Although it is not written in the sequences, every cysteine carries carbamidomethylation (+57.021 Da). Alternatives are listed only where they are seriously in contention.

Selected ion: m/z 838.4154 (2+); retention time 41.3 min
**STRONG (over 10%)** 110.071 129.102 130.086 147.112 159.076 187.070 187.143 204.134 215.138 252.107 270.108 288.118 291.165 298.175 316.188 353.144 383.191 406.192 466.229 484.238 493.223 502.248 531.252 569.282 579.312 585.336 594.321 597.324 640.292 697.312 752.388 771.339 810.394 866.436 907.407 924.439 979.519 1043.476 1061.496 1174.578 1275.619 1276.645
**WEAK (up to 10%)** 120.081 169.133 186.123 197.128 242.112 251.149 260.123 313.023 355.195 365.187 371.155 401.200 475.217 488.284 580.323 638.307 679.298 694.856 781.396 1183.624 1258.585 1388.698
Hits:
1) DATITLHNIGFSDSGK (confidence 0.99)
Modified residues: none | Formula: C72H114N20O26 | Calculated monoisotopic mass: 1674.8213 Da | Cleavages seen: 14 of 15 | Taxon: Homo sapiens | Residues whose order the peaks leave open: D1-A2
Identified fragments:
y7 697.312
y9 924.439
y3 291.165
y10 1061.496
b3-18 270.108
b3 288.118
y8 810.394
b5-18 484.238
y5 493.223
y12 1275.619
y1-18 129.102
y10^2 531.252
b4-18 383.191
y11 1174.578
a2 159.076
b8 866.436
imm. H 110.071
TI-28 internal 187.143
b2 187.070
y6 640.292
b7 752.388
b9 979.519
y1 147.112
y2 204.134
y1-17 130.086
b6-18 597.324
HN internal 252.107
TI internal 215.138
b5 502.248
y9-17 907.407
y10-18 1043.476
y4 406.192
TIT-18 internal 298.175
TIT internal 316.188
imm. F 120.081
y2-18 186.123
y7-18 679.298
LH internal 251.149
b4 401.200
TI-18 internal 197.128
y5-18 475.217
y13^2 694.856
y13 1388.698
a3 260.123

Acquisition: Sample organism: Homo sapiens. These are HCD spectra.